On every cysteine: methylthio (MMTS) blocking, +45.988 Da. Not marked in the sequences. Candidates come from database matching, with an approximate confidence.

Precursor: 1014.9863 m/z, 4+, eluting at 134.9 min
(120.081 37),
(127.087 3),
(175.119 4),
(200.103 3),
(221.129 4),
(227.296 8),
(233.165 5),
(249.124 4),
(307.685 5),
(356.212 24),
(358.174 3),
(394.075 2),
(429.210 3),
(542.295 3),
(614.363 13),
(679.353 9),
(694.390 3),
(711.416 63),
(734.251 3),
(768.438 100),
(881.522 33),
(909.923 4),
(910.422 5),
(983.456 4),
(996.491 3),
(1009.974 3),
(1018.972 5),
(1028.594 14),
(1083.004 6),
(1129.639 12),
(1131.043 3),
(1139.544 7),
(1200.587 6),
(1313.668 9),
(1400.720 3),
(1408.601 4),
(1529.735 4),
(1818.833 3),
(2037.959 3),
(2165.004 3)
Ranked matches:
#1 TGAQAIHPGYGFLSESSDFAQLCEDSGLTFIGPPASAIR (prob. 99%)
Modified residues: only the fixed ones; Chemical formula: C179H270N46O58S2; Calculated monoisotopic mass: 4055.9034 Da; Mass error: +3.1 ppm; Matched intensity: 93%; Neutral mass: 4055.916 Da
Assignments: Imm-F at 120.081 | y1 at 175.119 | internal AQ at 200.103 | internal TF-CO at 221.129 | internal TF at 249.124 | y6++ at 307.685 | y7++ at 356.212 | b4 at 358.174 | internal CED at 394.075 | b5 at 429.210 | b6 at 542.295 | y6 at 614.363 | b7 at 679.353 | y7-NH3 at 694.390 | y7 at 711.416 | y8 at 768.438 | y9 at 881.522 | b18++ at 909.923 | b18++ M+1 at 910.422 | b19++ at 983.456 | b10 at 996.491 | b20-H2O++ at 1009.974 | b20++ at 1018.972 | y10 at 1028.594 | b21++ at 1083.004 | y11 at 1129.639 | b22++ at 1139.544 | b12 at 1200.587 | b13 at 1313.668 | b15 at 1529.735 | b18 at 1818.833 | b21 at 2165.004

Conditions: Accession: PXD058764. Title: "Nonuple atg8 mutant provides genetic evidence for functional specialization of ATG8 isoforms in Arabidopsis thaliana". The analysed material came from Arabidopsis thaliana. Proteolysis was carried out with trypsin. Tandem mass spectra were obtained on Orbitrap Exploris 480 by means of HCD fragmentation.